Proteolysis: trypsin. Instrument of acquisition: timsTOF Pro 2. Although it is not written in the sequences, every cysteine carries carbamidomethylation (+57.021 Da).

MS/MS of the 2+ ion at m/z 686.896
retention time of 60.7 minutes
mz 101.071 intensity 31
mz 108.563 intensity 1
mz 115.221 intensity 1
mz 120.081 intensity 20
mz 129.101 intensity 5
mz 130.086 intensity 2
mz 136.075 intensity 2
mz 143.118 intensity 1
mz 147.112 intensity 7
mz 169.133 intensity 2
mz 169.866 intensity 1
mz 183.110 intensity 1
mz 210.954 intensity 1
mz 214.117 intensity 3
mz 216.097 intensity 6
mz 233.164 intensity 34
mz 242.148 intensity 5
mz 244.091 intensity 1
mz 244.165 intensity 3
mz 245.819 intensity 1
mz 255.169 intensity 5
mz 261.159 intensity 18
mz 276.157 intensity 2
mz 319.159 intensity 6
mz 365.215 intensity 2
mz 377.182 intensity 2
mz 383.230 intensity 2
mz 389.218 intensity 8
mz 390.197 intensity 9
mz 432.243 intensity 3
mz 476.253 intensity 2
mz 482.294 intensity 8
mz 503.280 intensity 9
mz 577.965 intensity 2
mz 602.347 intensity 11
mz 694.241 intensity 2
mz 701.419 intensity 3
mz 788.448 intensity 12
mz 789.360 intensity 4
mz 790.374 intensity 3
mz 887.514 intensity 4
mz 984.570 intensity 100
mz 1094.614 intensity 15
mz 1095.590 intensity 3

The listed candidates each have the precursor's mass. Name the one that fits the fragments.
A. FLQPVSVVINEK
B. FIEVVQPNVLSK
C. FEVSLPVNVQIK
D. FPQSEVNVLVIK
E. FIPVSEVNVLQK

Select A (FLQPVSVVINEK). Per candidate, the matched b and y ions number 11 for A, 3 for B, 1 for C, 1 for D and 2 for E.

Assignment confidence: 0.99
Interpreted peaks: 984.570 = y9+, 233.164 = a2+, 101.071 = immonium Q, 120.081 = immonium F, 261.159 = b2+, 1094.614 = y10-H2O+, 788.448 = y7+, 602.347 = y5+, 503.280 = y4+, 390.197 = y3+, 389.218 = b3+, 482.294 = PVSVV internal, 147.112 = y1+, 216.097 = NE-CO internal, 242.148 = LQ internal, 129.101 = y1-H2O+, 887.514 = y8+, 1095.590 = y10-NH3+, 701.419 = y6+, 130.086 = y1-NH3+, 383.230 = PVSV internal, 276.157 = y2+, 244.091 = NE internal